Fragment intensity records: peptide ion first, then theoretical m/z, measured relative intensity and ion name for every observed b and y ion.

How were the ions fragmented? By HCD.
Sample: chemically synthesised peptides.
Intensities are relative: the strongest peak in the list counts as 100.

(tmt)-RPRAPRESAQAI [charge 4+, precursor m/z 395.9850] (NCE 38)
```text
132.102 = 61 "y(1)"
193.639 = 3 "b(1)(2+)"
203.139 = 15 "y(2)"
320.216 = 7 "b(3)(2+)"
321.877 = 9 "b(6)(3+)"
355.735 = 2 "b(4)(2+)"
364.891 = 13 "b(7)(3+)"
386.271 = 8 "b(1)"
393.902 = 19 "b(8)(3+)"
417.581 = 94 "b(9)(3+)"
460.267 = 100 "b(10)(3+)"
482.312 = 3 "b(6)(2+)"
483.946 = 7 "b(11)(3+)"
590.349 = 10 "b(8)(2+)"
598.331 = 3 "y(11)(2+)"
625.868 = 29 "b(9)(2+)"
689.897 = 18 "b(10)(2+)"
```

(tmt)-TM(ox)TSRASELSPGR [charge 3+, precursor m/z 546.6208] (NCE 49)
```text
165.100 = 4 "y(3)(2+)"
175.119 = 100 "y(1)"
232.140 = 7 "y(2)"
329.193 = 73 "y(3)"
331.218 = 30 "b(1)"
416.225 = 59 "y(4)"
478.253 = 11 "b(2)"
486.765 = 18 "y(9)(2+)"
529.309 = 77 "y(5)"
530.281 = 78 "y(10)(2+)"
555.277 = 11 "b(8)(2+)"
579.301 = 7 "b(3)"
580.805 = 11 "y(11)(2+)"
658.352 = 23 "y(6)"
745.384 = 51 "y(7)"
816.421 = 47 "y(8)"
```

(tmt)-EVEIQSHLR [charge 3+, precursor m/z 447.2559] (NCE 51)
```text
175.119 = 30 "y(1)"
213.135 = 3 "y(3)(2+)"
288.203 = 12 "y(2)"
359.213 = 100 "b(1)"
425.262 = 4 "y(3)"
458.281 = 35 "b(2)"
512.294 = 6 "y(4)"
587.324 = 21 "b(3)"
640.353 = 1 "y(5)"
```

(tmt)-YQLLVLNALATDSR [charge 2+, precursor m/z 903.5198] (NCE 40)
```text
175.119 = 13 "y(1)"
262.151 = 100 "y(2)"
377.178 = 4 "y(3)"
393.234 = 31 "b(1)"
478.226 = 2 "y(4)"
521.292 = 44 "b(2)"
549.263 = 4 "y(5)"
634.376 = 31 "b(3)"
662.347 = 3 "y(6)"
733.384 = 4 "y(7)"
747.460 = 32 "b(4)"
846.529 = 21 "b(5)"
847.427 = 3 "y(8)"
959.613 = 6 "b(6)"
960.511 = 6 "y(9)"
1059.579 = 6 "y(10)"
1073.656 = 4 "b(7)"
1144.693 = 3 "b(8)"
1172.663 = 6 "y(11)"
1285.747 = 4 "y(12)"
1413.806 = 2 "y(13)"
```

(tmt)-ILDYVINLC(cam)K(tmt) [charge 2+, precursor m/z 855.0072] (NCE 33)
```text
343.254 = 74 "b(1)"
376.276 = 30 "y(1)"
456.338 = 30 "b(2)"
536.306 = 33 "y(2)"
571.365 = 100 "b(3)"
649.390 = 13 "y(3)"
734.429 = 22 "b(4)"
763.433 = 27 "y(4)"
833.497 = 27 "b(5)"
876.517 = 23 "y(5)"
946.581 = 11 "b(6)"
975.586 = 9 "y(6)"
1060.624 = 6 "b(7)"
1138.649 = 19 "y(7)"
1173.708 = 4 "b(8)"
1253.676 = 7 "y(8)"
1333.739 = 1 "b(9)"
1366.760 = 7 "y(9)"
```

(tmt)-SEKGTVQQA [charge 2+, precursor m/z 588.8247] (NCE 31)
```text
218.114 = 47 "y(2)"
346.172 = 18 "y(3)"
480.272 = 19 "b(7)(2+)"
544.301 = 26 "b(8)(2+)"
574.340 = 19 "b(3)"
631.361 = 13 "b(4)"
732.409 = 51 "b(5)"
831.477 = 100 "b(6)"
959.536 = 68 "b(7)"
```